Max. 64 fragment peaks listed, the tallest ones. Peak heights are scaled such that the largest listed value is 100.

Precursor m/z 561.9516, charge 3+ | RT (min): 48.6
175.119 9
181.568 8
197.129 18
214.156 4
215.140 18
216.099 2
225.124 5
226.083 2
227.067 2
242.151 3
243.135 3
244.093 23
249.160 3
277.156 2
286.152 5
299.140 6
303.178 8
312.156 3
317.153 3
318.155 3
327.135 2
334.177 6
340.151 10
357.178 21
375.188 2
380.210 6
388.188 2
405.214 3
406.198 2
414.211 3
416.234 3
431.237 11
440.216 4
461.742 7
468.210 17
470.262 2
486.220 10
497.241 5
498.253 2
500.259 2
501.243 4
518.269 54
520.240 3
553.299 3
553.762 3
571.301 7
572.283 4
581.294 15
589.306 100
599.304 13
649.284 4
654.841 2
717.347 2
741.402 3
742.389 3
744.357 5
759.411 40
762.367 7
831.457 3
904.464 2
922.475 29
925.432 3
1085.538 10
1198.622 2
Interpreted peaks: 175.119 (y1); 303.178 (y2); 431.237 (y3); 518.269 (y4); 589.306 (y5); 759.411 (y6); 380.210 (y6^2+); 922.475 (y7); 461.742 (y7^2+); 1085.538 (y8); 1198.622 (y9); 243.135 (b2); 486.220 (b4); 599.304 (b5); 762.367 (b6); 925.432 (b7); 286.152 (y2-NH3); 414.211 (y3-NH3); 500.259 (y4-H2O); 501.243 (y4-NH3); 571.301 (y5-H2O); 572.283 (y5-NH3); 741.402 (y6-H2O); 742.389 (y6-NH3); 904.464 (y7-H2O); 654.841 (y10-H2O^2+); 225.124 (b2-H2O); 340.151 (b3-H2O); 468.210 (b4-H2O); 581.294 (b5-H2O); 744.357 (b6-H2O); 215.140 (a2); 214.156 (internal QL-CO); 216.099 (internal SQ); 242.151 (internal QL); 244.093 (internal DQ); 249.160 (internal LY-CO); 277.156 (internal LY); 299.140 (internal YY-CO); 327.135 (internal YY); 334.177 (internal YK(ac)); 357.178 (internal IDQ); 405.214 (internal QLY); 440.216 (internal LYY); 470.262 (internal IDQL); 497.241 (internal YYK(ac)); 520.240 (internal DQLY)
Match: EIDQLYYK(ac)ASQQR
Reliability: 0.99
Modified residues: acetylation on K8
Precursor error: +3.9 ppm
Protein's organism: Saccharomyces cerevisiae
Precursor neutral mass: 1682.833 Da
Stretches of unproven order: E1-I2, D3-Q4

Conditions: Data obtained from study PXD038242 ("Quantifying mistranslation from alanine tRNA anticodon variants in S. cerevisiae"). This sample is of Saccharomyces cerevisiae origin. Experimental condition: material: cells; medium: medium lacking leucine and uracil. The peptides come from proteins digested with trypsin. Acquisition: HCD on Orbitrap Eclipse.